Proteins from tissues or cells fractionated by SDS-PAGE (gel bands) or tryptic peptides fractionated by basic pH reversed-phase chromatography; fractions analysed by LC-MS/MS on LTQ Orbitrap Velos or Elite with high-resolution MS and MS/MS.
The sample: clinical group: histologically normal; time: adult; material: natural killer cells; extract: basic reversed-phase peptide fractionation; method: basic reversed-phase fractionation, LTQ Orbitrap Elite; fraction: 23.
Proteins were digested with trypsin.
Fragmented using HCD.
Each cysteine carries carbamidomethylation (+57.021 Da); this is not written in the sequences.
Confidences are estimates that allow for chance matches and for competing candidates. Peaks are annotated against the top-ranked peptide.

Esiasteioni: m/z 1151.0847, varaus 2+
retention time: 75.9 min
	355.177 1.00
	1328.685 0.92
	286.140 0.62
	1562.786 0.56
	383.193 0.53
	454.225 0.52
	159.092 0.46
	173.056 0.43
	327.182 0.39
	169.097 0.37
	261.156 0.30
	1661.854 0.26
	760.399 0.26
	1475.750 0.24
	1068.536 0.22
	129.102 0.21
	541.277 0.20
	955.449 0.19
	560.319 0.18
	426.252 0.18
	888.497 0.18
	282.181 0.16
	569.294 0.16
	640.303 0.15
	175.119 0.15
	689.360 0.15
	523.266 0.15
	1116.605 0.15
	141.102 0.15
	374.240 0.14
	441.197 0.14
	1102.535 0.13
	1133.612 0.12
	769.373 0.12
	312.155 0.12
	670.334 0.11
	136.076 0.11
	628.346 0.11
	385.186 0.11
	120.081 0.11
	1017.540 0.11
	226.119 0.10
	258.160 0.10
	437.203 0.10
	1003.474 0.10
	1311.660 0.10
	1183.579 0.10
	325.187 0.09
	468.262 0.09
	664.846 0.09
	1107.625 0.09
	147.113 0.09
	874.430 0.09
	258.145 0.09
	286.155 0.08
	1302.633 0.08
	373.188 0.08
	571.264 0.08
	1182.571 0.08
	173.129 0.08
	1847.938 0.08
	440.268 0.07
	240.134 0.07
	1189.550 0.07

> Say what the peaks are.
| m/z | ion |
|---|---|
| 120.081 | imm(F) |
| 129.102 | y1-H2O |
| 141.102 | internal PA-CO |
| 147.113 | y1 |
| 159.092 | imm(W) |
| 169.097 | internal PA |
| 173.056 | b1 |
| 258.145 | a2 |
| 258.160 | internal WV-CO |
| 261.156 | y2 |
| 282.181 | internal LPA |
| 286.140 | b2 |
| 286.155 | internal WV |
| 312.155 | internal PDV |
| 355.177 | internal PAW |
| 373.188 | internal WVS |
| 374.240 | y3 |
| 383.193 | b3 |
| 441.197 | internal PDVE |
| 454.225 | b4 |
| 468.262 | internal LPAW |
| 541.277 | internal PAWVS |
| 560.319 | y4 |
| 569.294 | internal PDVEK |
| 640.303 | b5 |
| 664.846 | y11++ |
| 689.360 | y5 |
| 760.399 | y6 |
| 888.497 | y7 |
| 1017.540 | y8 |
| 1116.605 | y9 |
| 1311.660 | y11-NH3 |
| 1328.685 | y11 |
| 1475.750 | y12 |
| 1562.786 | y13 |
| 1661.854 | y14 |
| 1847.938 | y15 |

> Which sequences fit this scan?
(+43.01)-ELPAWVSFPDVEKAEWLNK, probability 99%

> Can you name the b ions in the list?
b1, b2, b3, b4 and b5.

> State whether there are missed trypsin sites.
Uncut after K13; total 1.

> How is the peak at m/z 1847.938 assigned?
The peak at m/z 1847.938 is assigned to y15, which represents the last 15 residues (WVSFPDVEKAEWLNK), charge 1+.